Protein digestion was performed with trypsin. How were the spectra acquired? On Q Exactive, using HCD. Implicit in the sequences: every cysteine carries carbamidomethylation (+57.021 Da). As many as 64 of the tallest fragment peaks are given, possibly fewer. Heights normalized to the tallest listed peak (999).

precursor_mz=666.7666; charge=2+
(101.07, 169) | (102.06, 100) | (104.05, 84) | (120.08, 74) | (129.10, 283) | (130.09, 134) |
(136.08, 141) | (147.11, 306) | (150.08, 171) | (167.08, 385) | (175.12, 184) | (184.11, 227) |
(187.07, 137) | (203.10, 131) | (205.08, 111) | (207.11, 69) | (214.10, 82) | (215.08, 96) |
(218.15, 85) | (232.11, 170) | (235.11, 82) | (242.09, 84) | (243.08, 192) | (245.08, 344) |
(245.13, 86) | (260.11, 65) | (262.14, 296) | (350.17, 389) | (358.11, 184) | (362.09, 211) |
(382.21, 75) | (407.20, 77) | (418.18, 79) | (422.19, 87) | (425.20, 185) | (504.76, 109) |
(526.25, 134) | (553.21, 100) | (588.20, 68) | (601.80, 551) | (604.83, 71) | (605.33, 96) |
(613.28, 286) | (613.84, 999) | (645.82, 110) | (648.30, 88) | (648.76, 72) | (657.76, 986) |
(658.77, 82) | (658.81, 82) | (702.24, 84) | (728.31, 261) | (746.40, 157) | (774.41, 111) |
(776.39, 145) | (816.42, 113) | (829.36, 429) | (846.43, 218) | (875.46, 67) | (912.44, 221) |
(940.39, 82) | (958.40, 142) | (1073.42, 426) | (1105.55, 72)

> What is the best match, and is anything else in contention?
QMDETDSTYDK - high, 99%

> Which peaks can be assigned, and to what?
a1 at 101.07 | imm. E at 102.06 | imm. M at 104.05 | y1-H2O at 129.10 | y1-NH3 at 130.09 | imm. Y at 136.08 | y1 at 147.11 | a2 at 232.11 | b2-H2O at 242.09 | b2-NH3 at 243.08 | int DE at 245.08 | b2 at 260.11 | y2 at 262.14 | b3-NH3 at 358.11 | y3 at 425.20 | y4 at 526.25 | b5-NH3 at 588.20 | y5 at 613.28 | parent-H2O++ at 657.76 | b6-H2O at 702.24 | y6 at 728.31 | y7 at 829.36 | y8-H2O at 940.39 | y8 at 958.40 | y9 at 1073.42

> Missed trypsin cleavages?
Missed cleavages: none.

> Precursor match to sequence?
Since the calculated m/z is 666.7666, the error works out to -0.1 ppm.

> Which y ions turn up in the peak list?
y1, y2, y3, y4, y5, y6, y7, y8 and y9.